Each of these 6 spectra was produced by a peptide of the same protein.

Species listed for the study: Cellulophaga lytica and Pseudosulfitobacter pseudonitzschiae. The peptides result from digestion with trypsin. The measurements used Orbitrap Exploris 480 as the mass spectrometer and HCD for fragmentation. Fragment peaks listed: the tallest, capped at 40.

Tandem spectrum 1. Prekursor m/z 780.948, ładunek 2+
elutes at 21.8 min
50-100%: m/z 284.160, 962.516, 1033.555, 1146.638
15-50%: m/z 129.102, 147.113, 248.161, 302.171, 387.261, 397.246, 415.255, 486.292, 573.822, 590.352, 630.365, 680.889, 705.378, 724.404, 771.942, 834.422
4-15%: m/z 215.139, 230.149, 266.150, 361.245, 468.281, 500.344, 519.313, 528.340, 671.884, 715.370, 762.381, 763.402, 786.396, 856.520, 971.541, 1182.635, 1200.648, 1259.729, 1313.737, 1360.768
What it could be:
- ISTLLAKEDAGTITK - firm, 99%
Peaks accounted for: 1033.555 (y10) | 962.516 (y9) | 1146.638 (y11) | 284.160 (b3-18) | 248.161 (y2) | 834.422 (y8) | 724.404 (y14^2+) | 415.255 (b4) | 397.246 (b4-18) | 680.889 (y13^2+) | 590.352 (y6) | 771.942 (parent-18^2+) | 302.171 (b3) | 147.113 (y1) | 129.102 (y1-18) | 630.365 (y12^2+) | 573.822 (y11^2+) | 705.378 (y7) | 387.261 (a4) | 1200.648 (b12) | 971.541 (b9) | 1182.635 (b12-18) | 519.313 (y5) | 528.340 (b5) | 1259.729 (y12) | 671.884 (y13-18^2+) | 361.245 (y3) | 1360.768 (y13) | 500.344 (a5) | 856.520 (b8) | 215.139 (int(TL)) | 230.149 (y2-18) | 1313.737 (b13)

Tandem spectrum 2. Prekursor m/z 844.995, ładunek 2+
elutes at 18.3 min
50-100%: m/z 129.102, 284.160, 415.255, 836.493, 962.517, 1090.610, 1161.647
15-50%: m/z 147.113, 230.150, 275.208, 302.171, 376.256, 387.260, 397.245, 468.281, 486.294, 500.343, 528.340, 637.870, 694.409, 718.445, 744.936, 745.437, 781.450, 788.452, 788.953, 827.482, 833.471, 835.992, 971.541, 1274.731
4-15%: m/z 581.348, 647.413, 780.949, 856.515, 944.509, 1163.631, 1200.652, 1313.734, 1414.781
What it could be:
- ISTLLAKEDAGTITKK - firm, 99%
Peaks accounted for: 1161.647 (y11) | 1090.610 (y10) | 284.160 (b3-18) | 962.517 (y9) | 836.493 (parent-18^2+ iso1) | 129.102 (y1-18) | 415.255 (b4) | 1274.731 (y12) | 718.445 (y7) | 397.245 (b4-18) | 376.256 (y3) | 230.150 (int(TK)) | 745.437 (y14^2+ iso1) | 835.992 (parent-18^2+) | 302.171 (b3) | 788.953 (y15^2+ iso1) | 744.936 (y14^2+) | 788.452 (y15^2+) | 275.208 (y2) | 387.260 (a4) | 971.541 (b9) | 833.471 (y8) | 694.409 (y13^2+) | 500.343 (a5) | 528.340 (b5) | 637.870 (y12^2+) | 147.113 (y1) | 944.509 (y9-18) | 1200.652 (b12) | 856.515 (b8) | 647.413 (y6) | 1414.781 (b14) | 1313.734 (b13)

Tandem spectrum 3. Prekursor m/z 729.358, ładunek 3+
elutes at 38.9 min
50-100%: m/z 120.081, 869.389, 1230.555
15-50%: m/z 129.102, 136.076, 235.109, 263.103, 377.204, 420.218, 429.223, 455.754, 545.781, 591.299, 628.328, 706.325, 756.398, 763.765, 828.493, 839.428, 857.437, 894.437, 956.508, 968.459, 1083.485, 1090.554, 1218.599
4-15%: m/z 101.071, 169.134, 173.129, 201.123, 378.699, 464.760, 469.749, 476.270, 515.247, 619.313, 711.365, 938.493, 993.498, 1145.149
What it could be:
- AGKEELQTVFDVYDDVTEK - firm, 99%
Peaks accounted for: 120.081 (b3-18^2+) | 869.389 (y7) | 1230.555 (y10) | 1083.485 (y9) | 420.218 (b8-18^2+) | 857.437 (b8) | 706.325 (y6) | 839.428 (b8-18) | 968.459 (y8) | 263.103 (int(FD)) | 129.102 (y1-18) | 628.328 (b6) | 377.204 (y3) | 956.508 (b9) | 591.299 (y5) | 136.076 (imm(Y)) | 429.223 (b8^2+) | 1218.599 (b11) | 235.109 (int(FD-28)) | 469.749 (b9-18^2+) | 515.247 (b5) | 476.270 (y4) | 201.123 (int(TV)) | 101.071 (a2) | 938.493 (b9-18) | 378.699 (b7^2+) | 173.129 (int(TV-28))

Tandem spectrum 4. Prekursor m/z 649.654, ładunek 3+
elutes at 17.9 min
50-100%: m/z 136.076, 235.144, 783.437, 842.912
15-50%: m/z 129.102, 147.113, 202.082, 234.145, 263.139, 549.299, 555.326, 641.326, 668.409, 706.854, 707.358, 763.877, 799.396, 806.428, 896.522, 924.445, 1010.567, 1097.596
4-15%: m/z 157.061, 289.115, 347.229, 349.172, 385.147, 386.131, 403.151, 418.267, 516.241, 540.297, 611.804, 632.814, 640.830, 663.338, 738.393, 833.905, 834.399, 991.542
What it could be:
- VYSANSGNYGKVSASIDSK - firm, 99%
Peaks accounted for: 842.912 (y17^2+) | 235.144 (a2) | 136.076 (imm(Y)) | 707.358 (y7) | 234.145 (y2) | 763.877 (y15^2+) | 924.445 (y18^2+) | 263.139 (b2) | 799.396 (y16^2+) | 129.102 (y1-18) | 706.854 (y14^2+) | 806.428 (y8) | 147.113 (y1) | 991.542 (y10) | 834.399 (y17-17^2+) | 349.172 (y3) | 833.905 (y17-18^2+) | 663.338 (y13^2+)
Probable co-eluting peptide: SNSNIDLHASLK [z=2] - 202.082 (b2) | 289.115 (b3) | 347.229 (y3) | 418.267 (y4) | 516.241 (b5) | 555.326 (y5) | 668.409 (y6) | 783.437 (y7) | 896.522 (y8) | 1010.567 (y9) | 1097.596 (y10)

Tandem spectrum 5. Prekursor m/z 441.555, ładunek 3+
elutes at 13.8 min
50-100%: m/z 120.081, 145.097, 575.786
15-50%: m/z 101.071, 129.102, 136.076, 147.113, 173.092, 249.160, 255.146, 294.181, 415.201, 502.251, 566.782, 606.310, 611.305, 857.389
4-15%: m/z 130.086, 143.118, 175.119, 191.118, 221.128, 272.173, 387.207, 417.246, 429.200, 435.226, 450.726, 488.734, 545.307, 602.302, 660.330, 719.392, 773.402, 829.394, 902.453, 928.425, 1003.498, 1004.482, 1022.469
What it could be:
- TAFTEDRAHFK - firm, 99%
Peaks accounted for: 575.786 (y9^2+) | 145.097 (a2) | 120.081 (imm(F)) | 502.251 (y8^2+) | 611.305 (y10^2+) | 173.092 (b2) | 129.102 (y1-18) | 294.181 (y2) | 147.113 (y1) | 566.782 (y9-18^2+) | 902.453 (y7) | 1003.498 (y8) | 602.302 (y10-18^2+) | 773.402 (y6) | 130.086 (y1-17) | 387.207 (y6^2+)

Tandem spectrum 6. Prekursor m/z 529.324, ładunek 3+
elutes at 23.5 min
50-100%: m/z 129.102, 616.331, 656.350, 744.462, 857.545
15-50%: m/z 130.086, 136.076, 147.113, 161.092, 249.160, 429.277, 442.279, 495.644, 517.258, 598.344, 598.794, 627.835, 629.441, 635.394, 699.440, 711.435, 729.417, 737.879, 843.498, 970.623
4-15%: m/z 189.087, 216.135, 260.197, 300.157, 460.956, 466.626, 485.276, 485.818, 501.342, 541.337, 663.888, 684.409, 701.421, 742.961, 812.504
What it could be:
- TSKAEVIIDKQLLK - firm, 99%
Peaks accounted for: 129.102 (y1-18) | 744.462 (y6) | 616.331 (b6) | 857.545 (y7) | 699.440 (y12^2+) | 729.417 (b7) | 635.394 (y11^2+) | 147.113 (y1) | 598.344 (b11-18^2+) | 429.277 (y7^2+) | 495.644 (y13^3+) | 629.441 (y5) | 130.086 (y1-17) | 517.258 (b5) | 161.092 (a2) | 970.623 (y8) | 742.961 (y13^2+) | 466.626 (y12^3+) | 485.818 (y8^2+) | 189.087 (b2) | 501.342 (y4) | 701.421 (a7) | 663.888 (b12^2+) | 485.276 (int(IDKQ)) | 216.135 (int(SK)) | 260.197 (y2) | 300.157 (b3-17)

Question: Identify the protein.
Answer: TPR domain protein (Celly_0800, F0RCF5, Cellulophaga lytica).

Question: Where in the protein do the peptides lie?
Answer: TSKAEVIIDKQLLK (113-126), TAFTEDRAHFK (143-153), AGKEELQTVFDVYDDVTEK (171-189), ISTLLAKEDAGTITK (201-215), ISTLLAKEDAGTITKK (201-216), VYSANSGNYGKVSASIDSK (223-241).

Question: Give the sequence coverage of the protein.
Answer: Sequence coverage is 17% (79 of 462 residues).